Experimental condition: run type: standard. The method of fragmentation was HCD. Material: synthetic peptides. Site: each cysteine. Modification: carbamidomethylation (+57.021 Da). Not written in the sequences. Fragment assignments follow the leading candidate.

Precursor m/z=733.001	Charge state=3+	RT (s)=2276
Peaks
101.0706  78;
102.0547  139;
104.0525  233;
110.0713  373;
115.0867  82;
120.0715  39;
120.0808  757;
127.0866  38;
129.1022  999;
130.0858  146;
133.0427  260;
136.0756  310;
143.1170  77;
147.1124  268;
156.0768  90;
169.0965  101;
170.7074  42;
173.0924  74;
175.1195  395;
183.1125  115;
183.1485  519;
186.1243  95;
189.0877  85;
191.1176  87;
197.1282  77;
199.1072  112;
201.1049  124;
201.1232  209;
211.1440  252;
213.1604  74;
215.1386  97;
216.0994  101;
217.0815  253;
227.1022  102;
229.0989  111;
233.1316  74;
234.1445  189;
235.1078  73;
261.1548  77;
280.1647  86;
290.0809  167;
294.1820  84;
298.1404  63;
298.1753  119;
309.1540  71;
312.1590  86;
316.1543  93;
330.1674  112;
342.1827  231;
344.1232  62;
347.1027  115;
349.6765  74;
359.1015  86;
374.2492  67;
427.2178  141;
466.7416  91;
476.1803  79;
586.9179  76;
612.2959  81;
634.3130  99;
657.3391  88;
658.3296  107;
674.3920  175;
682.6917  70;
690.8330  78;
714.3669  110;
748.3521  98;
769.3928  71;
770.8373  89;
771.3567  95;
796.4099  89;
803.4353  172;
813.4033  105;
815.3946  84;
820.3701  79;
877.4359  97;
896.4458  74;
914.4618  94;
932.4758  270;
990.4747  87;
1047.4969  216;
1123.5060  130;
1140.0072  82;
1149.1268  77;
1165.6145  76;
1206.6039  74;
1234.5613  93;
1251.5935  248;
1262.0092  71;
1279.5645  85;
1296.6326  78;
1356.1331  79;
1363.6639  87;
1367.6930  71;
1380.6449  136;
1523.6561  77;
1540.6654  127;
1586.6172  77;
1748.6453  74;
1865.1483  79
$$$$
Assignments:
147.1124 y1
234.1445 y2
674.3920 y6
803.4353 y7
932.4758 y8
466.7416 y8++
1047.4969 y9
1251.5935 y11
1380.6449 y12
1540.6654 y13
770.8373 y13++
820.3701 y14++
229.0989 b2
342.1827 b3
129.1022 y1-H2O
130.0858 y1-NH3
914.4618 y8-H2O
1234.5613 y11-NH3
201.1049 a2
280.1647 int PLS-H2O
298.1753 int PLS
330.1674 int LSE
347.1027 int CEG
427.2178 int PLSE
476.1803 int SEVC
102.0547 imm(E)
104.0525 imm(M)
120.0808 imm(F)
133.0427 imm(C(cam))
Suggested sequence: MPLSEVCEGFDEEGRNISK (99%)
Formula: C91H145N25O34S2; Monoisotopic mass: 2195.9827 Da; Share of listed intensity explained: 43%; Observed mass: 2195.981 Da; Order taken from the database: M1-P2, S4-E5, G9-F10, G14-I17